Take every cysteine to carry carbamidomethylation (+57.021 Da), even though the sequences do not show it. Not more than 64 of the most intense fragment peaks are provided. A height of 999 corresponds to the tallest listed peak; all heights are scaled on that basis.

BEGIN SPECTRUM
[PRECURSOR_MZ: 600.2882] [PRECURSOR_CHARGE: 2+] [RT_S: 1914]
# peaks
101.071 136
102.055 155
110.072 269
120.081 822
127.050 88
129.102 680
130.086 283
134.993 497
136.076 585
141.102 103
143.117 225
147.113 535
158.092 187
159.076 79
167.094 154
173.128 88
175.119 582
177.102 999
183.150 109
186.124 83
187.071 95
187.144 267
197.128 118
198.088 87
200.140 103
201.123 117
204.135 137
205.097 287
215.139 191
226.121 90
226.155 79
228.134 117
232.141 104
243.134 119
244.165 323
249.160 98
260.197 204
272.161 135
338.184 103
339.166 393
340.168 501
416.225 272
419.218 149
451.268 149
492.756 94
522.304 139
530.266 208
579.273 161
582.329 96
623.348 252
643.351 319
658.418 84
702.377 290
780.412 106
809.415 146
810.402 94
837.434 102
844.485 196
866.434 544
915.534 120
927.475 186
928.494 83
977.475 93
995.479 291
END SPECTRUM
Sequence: GFEGGQ(deam)TALYR (0.98)
Precursor mass error: -0.0 ppm; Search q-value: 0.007; Protein match: Large ribosomal subunit protein uL15c (RPL15, P25873); Location: 129-139; Organism: Arabidopsis thaliana; Observed mass: 1198.562 Da; Order taken from the database: G1-F2, G5-Q6
Fragment ions: a2 177.102; Imm-F 120.081; Imm-Y 136.076; y1 175.119; y8 866.434; y9 995.479; b2 205.097; y5 623.348; y1-NH3 158.092; Imm-E 102.055; y3 451.268; y7 809.415; y4 522.304; y2 338.184; y9-H2O 977.475

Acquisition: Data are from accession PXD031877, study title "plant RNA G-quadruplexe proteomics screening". Organism(s): Arabidopsis thaliana. Proteins were cut into peptides with trypsin. Mass spectrometer used: Q Exactive HF-X.